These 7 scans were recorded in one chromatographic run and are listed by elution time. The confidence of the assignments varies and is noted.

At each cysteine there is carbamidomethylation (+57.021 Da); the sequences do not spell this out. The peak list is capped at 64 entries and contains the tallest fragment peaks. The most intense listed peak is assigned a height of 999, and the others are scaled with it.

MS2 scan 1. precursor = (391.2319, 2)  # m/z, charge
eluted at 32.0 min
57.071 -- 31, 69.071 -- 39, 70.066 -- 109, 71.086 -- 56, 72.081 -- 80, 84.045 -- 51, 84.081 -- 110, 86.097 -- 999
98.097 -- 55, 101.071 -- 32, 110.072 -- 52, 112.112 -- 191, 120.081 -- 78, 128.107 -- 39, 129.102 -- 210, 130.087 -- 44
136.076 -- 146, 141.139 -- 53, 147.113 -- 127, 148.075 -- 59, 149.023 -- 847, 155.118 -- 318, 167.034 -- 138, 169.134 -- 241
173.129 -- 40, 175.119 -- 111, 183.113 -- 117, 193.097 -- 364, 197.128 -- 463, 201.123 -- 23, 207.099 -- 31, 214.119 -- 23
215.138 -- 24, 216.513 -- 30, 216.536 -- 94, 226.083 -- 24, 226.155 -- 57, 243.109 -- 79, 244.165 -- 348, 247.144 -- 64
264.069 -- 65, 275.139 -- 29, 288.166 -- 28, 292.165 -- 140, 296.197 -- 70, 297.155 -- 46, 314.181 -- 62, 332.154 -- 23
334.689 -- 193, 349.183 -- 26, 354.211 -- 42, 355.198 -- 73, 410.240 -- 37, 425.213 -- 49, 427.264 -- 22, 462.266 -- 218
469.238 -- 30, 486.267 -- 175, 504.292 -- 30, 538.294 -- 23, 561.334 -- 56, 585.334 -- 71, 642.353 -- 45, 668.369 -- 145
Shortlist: {"(+26)-IGVNQPK": "85%"}
Marked peaks:
70.066	imm(P)
72.081	imm(V)
84.045	imm(Q-NH3)
84.081	imm(K-NH3)
86.097	imm(L/I)
101.071	imm(Q)
112.112	a1
129.102	y1-H2O
130.087	y1-NH3
147.113	y1
169.134	a2
197.128	b2
214.119	internal VN
226.155	y2-H2O
243.109	internal NQ
244.165	y2
296.197	b3
354.211	y3-H2O
355.198	y3-NH3
410.240	b4
469.238	y4-NH3
486.267	y4
538.294	b5
585.334	y5
642.353	y6

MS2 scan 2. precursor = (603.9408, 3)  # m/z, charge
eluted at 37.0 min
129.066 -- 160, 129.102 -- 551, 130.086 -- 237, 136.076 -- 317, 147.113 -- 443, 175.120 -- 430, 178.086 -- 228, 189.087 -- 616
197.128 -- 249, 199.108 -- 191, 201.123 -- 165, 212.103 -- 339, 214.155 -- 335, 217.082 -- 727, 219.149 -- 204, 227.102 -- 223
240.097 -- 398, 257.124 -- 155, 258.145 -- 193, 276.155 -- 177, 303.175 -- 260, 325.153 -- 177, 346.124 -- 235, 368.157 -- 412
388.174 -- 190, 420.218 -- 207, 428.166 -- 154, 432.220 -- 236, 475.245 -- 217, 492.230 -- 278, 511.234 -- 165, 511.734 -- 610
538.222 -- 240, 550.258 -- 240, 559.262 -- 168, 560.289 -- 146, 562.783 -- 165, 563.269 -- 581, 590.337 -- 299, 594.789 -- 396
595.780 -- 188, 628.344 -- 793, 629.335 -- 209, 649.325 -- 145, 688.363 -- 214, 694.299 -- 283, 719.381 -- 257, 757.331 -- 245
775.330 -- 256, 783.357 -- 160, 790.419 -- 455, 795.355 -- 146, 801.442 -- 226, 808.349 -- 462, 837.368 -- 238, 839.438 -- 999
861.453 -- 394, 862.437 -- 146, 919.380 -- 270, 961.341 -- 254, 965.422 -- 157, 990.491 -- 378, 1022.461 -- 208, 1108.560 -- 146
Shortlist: {"(ac)-EHHLSEVQNMASEEK": "35%"}
Marked peaks:
129.102	y1-H2O
130.086	y1-NH3
147.113	y1
258.145	y2-H2O
276.155	y2
346.124	internal SEE
388.174	b6^2+
428.166	b3-H2O
492.230	y4
559.262	b4
563.269	y5
694.299	y6
757.331	b6-H2O
775.330	b6
808.349	y7
919.380	y8-NH3

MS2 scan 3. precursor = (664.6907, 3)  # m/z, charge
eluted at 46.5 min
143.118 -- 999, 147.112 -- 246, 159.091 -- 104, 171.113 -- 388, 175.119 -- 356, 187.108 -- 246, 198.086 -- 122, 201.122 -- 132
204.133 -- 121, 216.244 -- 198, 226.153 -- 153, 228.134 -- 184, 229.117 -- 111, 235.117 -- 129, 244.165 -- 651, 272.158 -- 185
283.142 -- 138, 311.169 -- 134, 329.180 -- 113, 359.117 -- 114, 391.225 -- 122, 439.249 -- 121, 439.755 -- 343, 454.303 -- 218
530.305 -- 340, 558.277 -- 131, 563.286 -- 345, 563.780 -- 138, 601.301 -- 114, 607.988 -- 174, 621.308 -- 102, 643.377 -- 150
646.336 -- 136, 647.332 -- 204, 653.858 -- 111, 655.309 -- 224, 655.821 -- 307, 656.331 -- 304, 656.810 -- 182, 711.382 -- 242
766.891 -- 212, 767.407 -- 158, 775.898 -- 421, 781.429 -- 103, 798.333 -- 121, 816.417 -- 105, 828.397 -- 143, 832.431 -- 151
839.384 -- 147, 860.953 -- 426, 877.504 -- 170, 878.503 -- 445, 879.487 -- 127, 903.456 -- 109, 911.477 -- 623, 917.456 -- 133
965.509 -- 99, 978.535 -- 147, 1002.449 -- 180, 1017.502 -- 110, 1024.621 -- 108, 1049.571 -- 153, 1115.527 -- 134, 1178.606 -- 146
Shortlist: {"GITGIEDKEAW(ox)HGKPLPK": "50%", "GITGIEDKEAWH(ox)GKPLPK": "25%"}
Marked peaks for the first candidate:
143.118	a2
147.112	y1
159.091	imm(W)
171.113	b2
226.153	y2-H2O
244.165	y2
272.158	b3
311.169	b4-H2O
329.180	b4
454.303	y4
607.988	y16^3+
653.858	y11^2+
711.382	y12^2+
766.891	y13-H2O^2+
775.898	y13^2+
832.431	y14^2+
860.953	y15^2+
911.477	y16^2+
978.535	y8
1049.571	y9

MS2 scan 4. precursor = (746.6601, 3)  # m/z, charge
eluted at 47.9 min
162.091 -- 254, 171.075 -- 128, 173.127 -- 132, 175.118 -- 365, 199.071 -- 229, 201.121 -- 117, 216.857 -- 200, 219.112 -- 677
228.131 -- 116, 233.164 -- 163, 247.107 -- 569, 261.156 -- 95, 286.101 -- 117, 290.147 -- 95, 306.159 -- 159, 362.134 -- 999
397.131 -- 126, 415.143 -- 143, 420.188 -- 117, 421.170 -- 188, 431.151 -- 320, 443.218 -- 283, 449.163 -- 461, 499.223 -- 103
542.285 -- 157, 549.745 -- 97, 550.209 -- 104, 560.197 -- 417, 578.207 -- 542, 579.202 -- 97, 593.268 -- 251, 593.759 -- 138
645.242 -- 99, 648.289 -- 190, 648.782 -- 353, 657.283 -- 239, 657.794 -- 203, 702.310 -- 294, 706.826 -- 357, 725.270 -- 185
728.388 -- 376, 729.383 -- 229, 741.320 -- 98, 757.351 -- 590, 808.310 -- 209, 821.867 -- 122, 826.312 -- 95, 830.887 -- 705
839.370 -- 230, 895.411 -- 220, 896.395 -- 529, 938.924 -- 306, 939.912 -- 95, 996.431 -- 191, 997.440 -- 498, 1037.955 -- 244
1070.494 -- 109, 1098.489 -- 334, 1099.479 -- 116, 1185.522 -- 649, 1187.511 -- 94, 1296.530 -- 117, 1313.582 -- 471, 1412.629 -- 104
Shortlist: {"(+26)-YGDSEFTVQSTTGHCVHMR": "90%"}
Marked peaks:
162.091	a1
173.127	internal TV-CO
175.118	y1
201.121	internal TV
219.112	a2
228.131	internal VQ
247.107	b2
306.159	y2
362.134	b3
420.188	y6^2+
421.170	a4
431.151	b4-H2O
443.218	y3
449.163	b4
499.223	y8^2+
542.285	y4
549.745	y9^2+
550.209	a5
560.197	b5-H2O
578.207	b5
593.268	y10^2+
648.289	y11-H2O^2+
648.782	y11-NH3^2+
657.283	y11^2+
702.310	y5
706.826	y12^2+
725.270	b6
757.351	y13^2+
808.310	b7-H2O
821.867	y14-H2O^2+
826.312	b7
830.887	y14^2+
839.370	y6
895.411	y15^2+
896.395	y7
938.924	y16^2+
996.431	y17^2+
997.440	y8
1098.489	y9
1185.522	y10
1313.582	y11
1412.629	y12

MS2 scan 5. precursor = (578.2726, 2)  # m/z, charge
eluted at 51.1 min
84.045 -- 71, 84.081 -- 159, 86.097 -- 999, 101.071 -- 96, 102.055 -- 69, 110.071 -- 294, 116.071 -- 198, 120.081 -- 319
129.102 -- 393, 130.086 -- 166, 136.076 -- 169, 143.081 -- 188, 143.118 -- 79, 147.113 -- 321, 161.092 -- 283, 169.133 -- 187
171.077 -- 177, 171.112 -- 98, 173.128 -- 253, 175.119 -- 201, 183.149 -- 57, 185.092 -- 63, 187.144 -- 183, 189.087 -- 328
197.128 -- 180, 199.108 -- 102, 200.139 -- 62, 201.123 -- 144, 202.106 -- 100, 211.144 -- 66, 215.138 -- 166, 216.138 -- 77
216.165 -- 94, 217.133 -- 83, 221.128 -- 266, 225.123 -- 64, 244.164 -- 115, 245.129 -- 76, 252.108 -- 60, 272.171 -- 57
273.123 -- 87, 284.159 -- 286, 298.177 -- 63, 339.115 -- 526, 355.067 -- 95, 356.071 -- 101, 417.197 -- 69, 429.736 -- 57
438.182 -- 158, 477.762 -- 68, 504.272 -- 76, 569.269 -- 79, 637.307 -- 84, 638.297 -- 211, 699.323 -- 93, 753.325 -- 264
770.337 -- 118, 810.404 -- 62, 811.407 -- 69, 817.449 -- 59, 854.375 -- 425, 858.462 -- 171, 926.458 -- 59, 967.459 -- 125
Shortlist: {"(ac)-SSQHRDMPR": "40%"}
Marked peaks:
84.045	imm(Q-NH3)
101.071	imm(Q)
102.055	a1
110.071	imm(H)
175.119	y1
189.087	a2
272.171	y2
569.269	precursor-H2O^2+
638.297	b5
753.325	b6

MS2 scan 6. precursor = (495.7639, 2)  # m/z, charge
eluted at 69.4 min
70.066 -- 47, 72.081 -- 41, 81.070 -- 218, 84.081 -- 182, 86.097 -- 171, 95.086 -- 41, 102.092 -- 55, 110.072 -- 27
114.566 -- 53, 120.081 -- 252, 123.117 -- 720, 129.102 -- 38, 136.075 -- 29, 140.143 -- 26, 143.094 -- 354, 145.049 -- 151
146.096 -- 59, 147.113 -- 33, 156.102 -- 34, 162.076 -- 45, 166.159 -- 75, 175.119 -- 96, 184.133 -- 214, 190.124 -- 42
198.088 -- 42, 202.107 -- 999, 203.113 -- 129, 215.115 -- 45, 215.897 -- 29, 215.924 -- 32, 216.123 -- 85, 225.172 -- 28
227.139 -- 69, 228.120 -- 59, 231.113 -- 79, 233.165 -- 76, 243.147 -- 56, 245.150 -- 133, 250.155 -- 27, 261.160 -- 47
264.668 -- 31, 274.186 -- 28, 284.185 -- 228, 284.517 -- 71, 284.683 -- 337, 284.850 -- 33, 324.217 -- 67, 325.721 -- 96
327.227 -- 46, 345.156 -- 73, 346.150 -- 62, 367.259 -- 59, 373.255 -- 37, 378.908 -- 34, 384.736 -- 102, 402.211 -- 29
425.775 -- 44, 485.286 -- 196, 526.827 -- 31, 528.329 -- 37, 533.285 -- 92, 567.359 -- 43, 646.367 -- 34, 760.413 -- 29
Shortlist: {"(+26)-FGNICVVR": "35%"}
Marked peaks:
72.081	imm(V)
86.097	imm(L/I)
120.081	imm(F)
146.096	a1
175.119	y1
231.113	b2
274.186	y2
345.156	b3
373.255	y3
533.285	y4
646.367	y5
760.413	y6

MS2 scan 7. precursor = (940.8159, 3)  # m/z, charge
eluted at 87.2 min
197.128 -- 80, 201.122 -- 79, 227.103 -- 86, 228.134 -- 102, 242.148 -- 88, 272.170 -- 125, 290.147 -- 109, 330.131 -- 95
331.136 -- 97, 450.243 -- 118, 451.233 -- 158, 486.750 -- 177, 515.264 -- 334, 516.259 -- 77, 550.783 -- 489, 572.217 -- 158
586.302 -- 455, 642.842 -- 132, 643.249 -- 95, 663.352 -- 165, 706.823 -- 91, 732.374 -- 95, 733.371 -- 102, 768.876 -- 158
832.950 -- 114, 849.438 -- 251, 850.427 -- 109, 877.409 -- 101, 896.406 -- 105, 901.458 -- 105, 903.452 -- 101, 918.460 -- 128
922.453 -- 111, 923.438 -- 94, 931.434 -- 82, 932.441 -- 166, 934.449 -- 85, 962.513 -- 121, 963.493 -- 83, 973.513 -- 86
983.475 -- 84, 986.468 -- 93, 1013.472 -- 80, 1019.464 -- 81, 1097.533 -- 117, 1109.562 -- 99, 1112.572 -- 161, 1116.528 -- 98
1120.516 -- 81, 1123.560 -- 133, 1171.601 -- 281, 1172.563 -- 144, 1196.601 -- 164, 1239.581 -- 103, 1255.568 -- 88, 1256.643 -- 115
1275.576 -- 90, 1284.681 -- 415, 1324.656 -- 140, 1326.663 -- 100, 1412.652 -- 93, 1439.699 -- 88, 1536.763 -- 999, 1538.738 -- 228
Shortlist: {"RPGPGGGPGPAAGAALPDQSFLWNVFQR": "99%"}
Marked peaks:
290.147	b7^2+
450.243	y3
451.233	b11^2+
486.750	b12^2+
515.264	b13^2+
550.783	b14^2+
586.302	b15^2+
642.842	b16^2+
663.352	y5
733.371	b9
768.876	y12^2+
849.438	y6
901.458	b11
962.513	y7
1109.562	y8
1112.572	y21-H2O^2+
1171.601	b15
1196.601	y9
1284.681	b16
1324.656	y10
1439.699	y11
1536.763	y12

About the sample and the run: The specimen is from Mus musculus. The study asks whether glycolipid- and galectin-driven (GL-Lect) endocytosis operates in mouse intestinal enterocytes. Galectins in jejunum enterocyte lysates were enriched with lactose beads and identified by MS. His-tagged galectin-3 bound to jejunum (versus PBS alone) was pulled down with Ni-NTA to identify its binding partners. Sample conditions: strain: C57BL/6; material: jejunum enterocytes. Proteins were subjected to digestion with trypsin. Fragmentation = HCD.